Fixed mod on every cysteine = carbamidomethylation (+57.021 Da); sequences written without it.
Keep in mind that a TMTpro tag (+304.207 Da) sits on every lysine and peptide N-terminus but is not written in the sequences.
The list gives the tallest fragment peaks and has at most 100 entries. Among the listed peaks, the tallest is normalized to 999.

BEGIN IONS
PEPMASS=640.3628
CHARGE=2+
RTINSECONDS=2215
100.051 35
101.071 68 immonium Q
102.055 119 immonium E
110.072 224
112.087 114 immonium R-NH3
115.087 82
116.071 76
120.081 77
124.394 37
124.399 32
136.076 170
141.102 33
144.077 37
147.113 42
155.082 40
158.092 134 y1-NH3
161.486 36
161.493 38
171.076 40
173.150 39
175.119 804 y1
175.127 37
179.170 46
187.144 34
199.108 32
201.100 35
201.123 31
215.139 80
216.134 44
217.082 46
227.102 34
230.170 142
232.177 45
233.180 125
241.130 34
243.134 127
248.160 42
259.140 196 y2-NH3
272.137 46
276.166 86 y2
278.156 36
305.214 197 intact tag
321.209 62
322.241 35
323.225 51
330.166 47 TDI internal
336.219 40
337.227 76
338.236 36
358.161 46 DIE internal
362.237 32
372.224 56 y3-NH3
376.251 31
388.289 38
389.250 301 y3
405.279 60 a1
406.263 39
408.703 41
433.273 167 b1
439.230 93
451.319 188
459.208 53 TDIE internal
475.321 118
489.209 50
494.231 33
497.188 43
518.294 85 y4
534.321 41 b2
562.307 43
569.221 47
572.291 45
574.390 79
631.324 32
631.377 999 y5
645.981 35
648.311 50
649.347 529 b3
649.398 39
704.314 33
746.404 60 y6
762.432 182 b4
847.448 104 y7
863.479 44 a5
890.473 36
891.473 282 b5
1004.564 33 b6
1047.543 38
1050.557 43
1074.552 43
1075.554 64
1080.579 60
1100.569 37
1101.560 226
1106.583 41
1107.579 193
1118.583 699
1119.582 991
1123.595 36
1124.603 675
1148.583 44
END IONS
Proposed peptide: QTDIEITR, probability 99%
PTMs: only the fixed ones | Chemical formula: C48[13C]7H95N13[15N]2O19 | Theoretical neutral mass: 1278.7104 Da | Error: +0.5 ppm | Matched intensity: 42% | Cleavages seen: 7 of 7 | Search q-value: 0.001 | Source protein: T-complex protein 1 subunit gamma (CCT3, P49368) | Taxon: Homo sapiens | Peptide ends: one end was not made by the enzyme | Stretches of unproven order: none

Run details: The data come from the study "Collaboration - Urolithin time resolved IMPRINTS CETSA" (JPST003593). Sample: Homo sapiens. HEK293 cells treated, heat-challenged (IMPRINTS-CETSA), soluble proteins digested, TMT16-labelled, pooled and fractionated offline; fractions analysed by LC-MS/MS on a Q Exactive. Sample details: strain: HEK293; material: cells; fraction: 2. The peptides come from proteins digested with trypsin. Spectra from Q Exactive, fragmentation method HCD.